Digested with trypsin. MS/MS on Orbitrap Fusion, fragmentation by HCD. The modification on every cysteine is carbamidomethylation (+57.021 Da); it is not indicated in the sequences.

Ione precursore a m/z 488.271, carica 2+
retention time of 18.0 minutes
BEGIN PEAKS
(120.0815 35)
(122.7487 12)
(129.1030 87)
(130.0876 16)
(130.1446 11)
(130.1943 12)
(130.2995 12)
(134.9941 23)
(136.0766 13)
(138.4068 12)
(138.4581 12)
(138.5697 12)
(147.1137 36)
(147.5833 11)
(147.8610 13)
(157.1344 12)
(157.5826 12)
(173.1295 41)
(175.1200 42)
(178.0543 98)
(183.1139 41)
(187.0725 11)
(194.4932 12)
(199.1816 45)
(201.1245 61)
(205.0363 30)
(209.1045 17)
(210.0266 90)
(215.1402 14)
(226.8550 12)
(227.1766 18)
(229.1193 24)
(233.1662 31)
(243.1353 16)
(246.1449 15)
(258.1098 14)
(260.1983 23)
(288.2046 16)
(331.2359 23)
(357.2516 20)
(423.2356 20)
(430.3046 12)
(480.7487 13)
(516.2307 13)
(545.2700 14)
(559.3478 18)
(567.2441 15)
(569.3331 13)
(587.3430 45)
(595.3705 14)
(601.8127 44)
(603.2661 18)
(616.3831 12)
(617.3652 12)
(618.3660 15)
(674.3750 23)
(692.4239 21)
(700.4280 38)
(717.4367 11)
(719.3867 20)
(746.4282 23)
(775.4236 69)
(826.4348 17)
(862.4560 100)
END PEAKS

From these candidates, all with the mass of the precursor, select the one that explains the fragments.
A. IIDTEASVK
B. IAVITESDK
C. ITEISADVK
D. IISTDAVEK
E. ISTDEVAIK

E; ISTDEVAIK. Matches among the b and y ions: 3 for A, 2 for B, 3 for C, 3 for D and 9 for E.

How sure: very strong
Fragment annotation: 862.46: y8, 129.10: y1-H2O, 775.42: y7, 201.12: b2, 173.13: a2, 183.11: b2-H2O, 147.11: y1, 331.24: y3, 260.20: y2, 674.38: y6, 559.35: y5, 130.09: y1-NH3, 430.30: y4